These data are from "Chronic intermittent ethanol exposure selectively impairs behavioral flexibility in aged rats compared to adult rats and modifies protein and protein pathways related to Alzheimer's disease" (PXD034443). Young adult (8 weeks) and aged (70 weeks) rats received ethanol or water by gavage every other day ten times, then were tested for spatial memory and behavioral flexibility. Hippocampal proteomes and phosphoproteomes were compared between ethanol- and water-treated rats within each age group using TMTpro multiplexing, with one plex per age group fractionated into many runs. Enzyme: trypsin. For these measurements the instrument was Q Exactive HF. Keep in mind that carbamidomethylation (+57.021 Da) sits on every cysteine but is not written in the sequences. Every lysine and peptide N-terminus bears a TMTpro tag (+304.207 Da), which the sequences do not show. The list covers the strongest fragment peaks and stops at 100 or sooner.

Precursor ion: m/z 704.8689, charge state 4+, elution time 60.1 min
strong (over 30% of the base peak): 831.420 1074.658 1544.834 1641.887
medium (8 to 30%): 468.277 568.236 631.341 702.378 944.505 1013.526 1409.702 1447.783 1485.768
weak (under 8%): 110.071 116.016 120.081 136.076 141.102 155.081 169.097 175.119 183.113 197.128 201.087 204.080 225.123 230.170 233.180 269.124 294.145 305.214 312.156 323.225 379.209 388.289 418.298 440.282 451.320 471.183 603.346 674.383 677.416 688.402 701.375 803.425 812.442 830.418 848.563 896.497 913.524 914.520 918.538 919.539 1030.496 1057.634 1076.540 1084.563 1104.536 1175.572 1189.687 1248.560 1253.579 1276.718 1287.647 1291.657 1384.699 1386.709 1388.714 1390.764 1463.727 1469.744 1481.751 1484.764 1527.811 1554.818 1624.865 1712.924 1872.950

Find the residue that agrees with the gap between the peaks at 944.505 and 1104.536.
Here the gap is 160.031, a match for cysteine (C) with carbamidomethylation with its residue mass of 160.031.

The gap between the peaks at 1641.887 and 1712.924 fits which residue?
That is a gap of 71.037, so it matches alanine (A) (residue mass 71.037).

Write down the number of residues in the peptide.
It contains 19 residues.

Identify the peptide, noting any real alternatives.
YYAELCAPPGNSDPEQLKR (high)

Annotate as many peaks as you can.
136.08 immonium Y | 141.10 internal-AP-CO | 155.08 internal-PG | 169.10 internal-AP | 175.12 y1 | 201.09 internal-AE | 269.12 internal-PGN | 305.21 whole tag | 440.28 a1 | 468.28 b1 | 471.18 internal-PGNSD | 568.24 internal-PPGNSD | 603.35 a2 | 631.34 b2 | 674.38 a3 | 702.38 b3 | 803.43 a4 | 812.44 y12-H2O^2+ | 831.42 b4 | 848.56 y4 | 944.51 b5 | 1057.63 y6-NH3 | 1074.66 y6 | 1076.54 a6 | 1084.56 y17-H2O^2+ | 1104.54 b6 | 1175.57 b7 | 1189.69 y7 | 1276.72 y8 | 1390.76 y9 | 1447.78 y10 | 1527.81 y11-NH3 | 1544.83 y11 | 1624.87 y12-NH3 | 1641.89 y12 | 1712.92 y13 | 1872.95 y14

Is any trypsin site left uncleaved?
Total missed: 1 (after K18).

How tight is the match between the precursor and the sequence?
The theoretical m/z is 704.8688, which gives an error of +0.2 ppm.

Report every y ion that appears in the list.
y1, y4, y6, y7, y8, y9, y10, y11, y12, y13 and y14.

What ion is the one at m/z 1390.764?
m/z 1390.764 = y9; the last 9 residues (NSDPEQLKR), charge 1+.